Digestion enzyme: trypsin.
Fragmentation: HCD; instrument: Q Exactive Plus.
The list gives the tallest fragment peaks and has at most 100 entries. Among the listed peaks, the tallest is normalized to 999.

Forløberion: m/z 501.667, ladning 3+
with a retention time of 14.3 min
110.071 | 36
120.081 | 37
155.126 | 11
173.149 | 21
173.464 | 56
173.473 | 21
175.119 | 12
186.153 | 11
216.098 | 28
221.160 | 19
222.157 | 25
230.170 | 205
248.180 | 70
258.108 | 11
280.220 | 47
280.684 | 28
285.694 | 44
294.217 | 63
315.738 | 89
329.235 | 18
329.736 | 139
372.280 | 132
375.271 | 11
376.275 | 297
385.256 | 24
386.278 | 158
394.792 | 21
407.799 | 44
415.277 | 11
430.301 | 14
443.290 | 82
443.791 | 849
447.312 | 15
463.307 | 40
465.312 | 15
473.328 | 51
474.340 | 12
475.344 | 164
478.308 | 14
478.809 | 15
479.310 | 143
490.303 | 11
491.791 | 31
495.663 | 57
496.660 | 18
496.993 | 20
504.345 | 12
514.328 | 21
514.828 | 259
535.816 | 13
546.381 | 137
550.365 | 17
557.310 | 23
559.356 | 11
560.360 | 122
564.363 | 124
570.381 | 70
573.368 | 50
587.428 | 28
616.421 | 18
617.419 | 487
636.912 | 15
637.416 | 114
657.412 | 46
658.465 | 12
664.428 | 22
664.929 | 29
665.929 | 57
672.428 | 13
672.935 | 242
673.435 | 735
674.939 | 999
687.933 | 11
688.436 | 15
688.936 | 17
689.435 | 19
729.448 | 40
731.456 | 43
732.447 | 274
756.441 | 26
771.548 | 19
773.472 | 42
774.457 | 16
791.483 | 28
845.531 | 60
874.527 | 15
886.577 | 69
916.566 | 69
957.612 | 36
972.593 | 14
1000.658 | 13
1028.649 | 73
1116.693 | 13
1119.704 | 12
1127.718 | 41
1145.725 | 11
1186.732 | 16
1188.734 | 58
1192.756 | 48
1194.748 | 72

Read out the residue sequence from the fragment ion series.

The precursor at m/z 501.667 with charge 3+ has a neutral mass of 1501.979 Da.

y series, read from the C-terminus, beginning at water plus a proton (19.018):
y1 376.275: +357.257 = K(+229.16)
y2 475.344: +99.069 = V
y3 546.381: +71.037 = A
y4 617.419: +71.038 = A
y5 732.447: +115.028 = D
y6 845.531: +113.084 = L/I
y7 916.566: +71.035 = A
Difference between MH+ and the last y ion: 586.42 = K(+229.16) with the terminal +229.16

b ladder from the N-terminus, baseline proton = 1.007:
b1 587.428: +586.421 = K(+229.16) with the terminal +229.16
b2 658.465: +71.037 = A
b3 771.548: +113.083 = L/I
b4 886.577: +115.029 = D
b5 957.612: +71.035 = A
b6 1028.649: +71.037 = A
b7 1127.718: +99.069 = V
From the last b ion to the whole peptide (MH+ - H2O): 357.26 = K(+229.16)

The match is the peptide [+229.1629]-K[+229.1629]AIDAAVK[+229.1629]. Its calculated mass is 1501.980 Da. The mass differences alone cannot distinguish L from I.

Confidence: near certain
Peaks accounted for:
mz,ion
376.28,y1
475.34,y2
546.38,y3
617.42,y4
732.45,y5
845.53,y6
916.57,y7
587.43,b1
294.22,b1^2+
658.47,b2
329.74,b2^2+
771.55,b3
386.28,b3^2+
886.58,b4
443.79,b4^2+
957.61,b5
479.31,b5^2+
1028.65,b6
514.83,b6^2+
1127.72,b7
564.36,b7^2+
1000.66,a6
495.66,precursor-H2O^3+
258.11,int. DAA
230.17,tag ion